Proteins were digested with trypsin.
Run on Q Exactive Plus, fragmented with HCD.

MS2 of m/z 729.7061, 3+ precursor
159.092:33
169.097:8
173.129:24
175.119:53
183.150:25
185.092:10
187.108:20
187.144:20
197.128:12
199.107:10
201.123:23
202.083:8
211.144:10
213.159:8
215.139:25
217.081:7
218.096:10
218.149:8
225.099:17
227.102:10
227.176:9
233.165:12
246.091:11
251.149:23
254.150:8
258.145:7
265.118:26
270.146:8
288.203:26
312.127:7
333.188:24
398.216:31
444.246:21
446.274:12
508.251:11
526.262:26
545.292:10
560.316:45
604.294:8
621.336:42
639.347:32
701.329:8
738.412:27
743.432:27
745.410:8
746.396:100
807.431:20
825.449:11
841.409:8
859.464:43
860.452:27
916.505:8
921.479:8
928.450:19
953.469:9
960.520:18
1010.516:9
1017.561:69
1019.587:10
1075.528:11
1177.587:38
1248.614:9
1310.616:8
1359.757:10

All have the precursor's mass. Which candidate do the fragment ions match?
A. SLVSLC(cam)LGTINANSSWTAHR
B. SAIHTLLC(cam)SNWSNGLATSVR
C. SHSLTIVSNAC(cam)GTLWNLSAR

C - SHSLTIVSNAC(cam)GTLWNLSAR.

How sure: almost certain, 99%
Identified fragments: y1 (175.119); y3 (333.188); y4 (446.274); y5 (560.316); y6 (746.396); y8 (960.520); y9 (1017.561); y10 (1177.587); y11 (1248.614); b2 (225.099); b3 (312.127); b5 (526.262); b6 (639.347); b7 (738.412); b8 (825.449); b10 (1010.516); b5-H2O (508.251); b6-H2O (621.336); b8-H2O (807.431); b9-H2O (921.479); b13-H2O (1310.616); internal VS-H2O (169.097); internal SL-CO (173.129); internal VS (187.108); internal LT-CO (187.144); internal LT-H2O (197.128); internal SL (201.123); internal SN (202.083); internal IV (213.159); internal LT (215.139); imm W (159.092)